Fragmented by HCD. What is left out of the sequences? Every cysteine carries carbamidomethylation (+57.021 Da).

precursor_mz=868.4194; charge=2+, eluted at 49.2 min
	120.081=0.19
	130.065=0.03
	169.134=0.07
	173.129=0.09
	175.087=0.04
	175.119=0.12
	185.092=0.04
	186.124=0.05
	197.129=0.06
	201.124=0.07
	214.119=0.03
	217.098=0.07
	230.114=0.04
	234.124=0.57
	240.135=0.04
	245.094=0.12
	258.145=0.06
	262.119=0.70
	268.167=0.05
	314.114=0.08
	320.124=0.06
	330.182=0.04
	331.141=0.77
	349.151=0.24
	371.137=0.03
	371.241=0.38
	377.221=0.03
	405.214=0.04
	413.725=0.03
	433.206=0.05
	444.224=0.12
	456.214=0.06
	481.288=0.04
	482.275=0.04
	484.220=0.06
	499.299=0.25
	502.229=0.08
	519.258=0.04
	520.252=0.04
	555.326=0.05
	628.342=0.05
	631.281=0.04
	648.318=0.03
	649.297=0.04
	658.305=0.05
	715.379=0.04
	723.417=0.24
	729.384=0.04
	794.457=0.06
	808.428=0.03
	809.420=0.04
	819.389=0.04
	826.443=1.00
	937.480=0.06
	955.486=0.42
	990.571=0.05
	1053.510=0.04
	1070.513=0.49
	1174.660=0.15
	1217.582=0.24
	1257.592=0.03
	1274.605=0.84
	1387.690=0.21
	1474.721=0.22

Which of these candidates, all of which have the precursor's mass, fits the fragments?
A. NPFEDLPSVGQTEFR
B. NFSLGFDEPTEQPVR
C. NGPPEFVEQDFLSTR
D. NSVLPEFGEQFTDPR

The answer is B, NFSLGFDEPTEQPVR. Number of matched b and y ions: 1 for A, 16 for B, 1 for C and 1 for D.

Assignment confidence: 0.99
Marked peaks: y1 = 175.119, y3 = 371.241, y4 = 499.299, y5 = 628.342, y6 = 729.384, y7 = 826.443, y7²⁺ = 413.725, y8 = 955.486, y9 = 1070.513, y10 = 1217.582, y11 = 1274.605, y12 = 1387.690, y13 = 1474.721, b2 = 262.119, b3 = 349.151, b5 = 519.258, y4-H2O = 481.288, y4-NH3 = 482.275, y7-H2O = 808.428, y7-NH3 = 809.420, y7-NH3²⁺ = 405.214, y8-H2O = 937.480, b2-NH3 = 245.094, b3-H2O = 331.141, b4-H2O = 444.224, b5-NH3 = 502.229, b6-H2O = 648.318, b6-NH3 = 649.297, a2 = 234.124, int. PV-CO = 169.134, int. SL-CO = 173.129, int. PV = 197.129, int. SL = 201.124, int. SLG-H2O = 240.135, int. SLG = 258.145, int. GFD = 320.124, int. LGFD = 433.206, Imm-F = 120.081